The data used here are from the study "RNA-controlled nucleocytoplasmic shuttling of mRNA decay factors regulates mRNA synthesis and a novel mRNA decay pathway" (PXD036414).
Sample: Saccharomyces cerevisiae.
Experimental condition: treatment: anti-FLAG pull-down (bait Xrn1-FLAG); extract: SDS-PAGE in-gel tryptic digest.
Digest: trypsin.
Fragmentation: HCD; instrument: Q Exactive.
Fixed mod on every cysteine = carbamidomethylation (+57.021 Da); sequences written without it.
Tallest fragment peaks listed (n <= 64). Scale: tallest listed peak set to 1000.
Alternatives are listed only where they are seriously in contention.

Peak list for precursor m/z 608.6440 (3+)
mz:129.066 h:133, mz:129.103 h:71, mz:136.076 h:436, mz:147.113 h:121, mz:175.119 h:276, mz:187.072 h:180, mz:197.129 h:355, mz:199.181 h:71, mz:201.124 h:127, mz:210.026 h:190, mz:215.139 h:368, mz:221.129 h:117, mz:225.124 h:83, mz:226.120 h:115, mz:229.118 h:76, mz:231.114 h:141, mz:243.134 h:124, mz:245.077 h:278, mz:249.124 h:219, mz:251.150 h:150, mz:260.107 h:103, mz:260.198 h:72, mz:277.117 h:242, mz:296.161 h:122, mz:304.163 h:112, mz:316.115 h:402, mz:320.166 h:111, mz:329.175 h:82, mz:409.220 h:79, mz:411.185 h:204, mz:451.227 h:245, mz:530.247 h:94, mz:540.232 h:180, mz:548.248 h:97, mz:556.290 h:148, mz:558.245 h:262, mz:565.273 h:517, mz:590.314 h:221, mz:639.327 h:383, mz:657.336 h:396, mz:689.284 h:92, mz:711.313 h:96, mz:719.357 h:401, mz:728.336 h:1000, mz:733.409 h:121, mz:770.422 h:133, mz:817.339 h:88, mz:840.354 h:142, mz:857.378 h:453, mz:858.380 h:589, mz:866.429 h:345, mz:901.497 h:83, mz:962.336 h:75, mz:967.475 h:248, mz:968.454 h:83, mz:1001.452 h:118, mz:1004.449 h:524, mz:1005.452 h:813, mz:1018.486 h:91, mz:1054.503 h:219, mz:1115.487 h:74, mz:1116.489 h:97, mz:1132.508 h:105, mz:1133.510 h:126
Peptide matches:
  HLASFTLSTFESNELK - 0.99
Modifications: none
Elemental formula: C82H126N20O27
Calculated monoisotopic mass: 1822.9101 Da
Mass error: +0.0 ppm
Explained intensity: 23%
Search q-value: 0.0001
Protein's organism: Saccharomyces cerevisiae
Order taken from the database: H1-L2, A3-S4, S12-E14
Peak identities:
y1 147.113
y2 260.198
y5 590.314
y6 719.357
y7 866.429
y8 967.475
y9 1054.503
b2 251.150
b4 409.220
b5 556.290
b6 657.336
b6^2 329.175
b7 770.422
y1-H2O 129.103
b6-H2O 639.327
b6-H2O^2 320.166
Probable second peptide in the scan: EIADEMQFEYNFER (3+, m/z 607.60): y1 175.119, b2 243.134, y2 304.163, b5 558.245, y4 565.273, b6 689.284, y5 728.336, b7 817.339, y6 857.378, y7 1004.449, y8 1132.508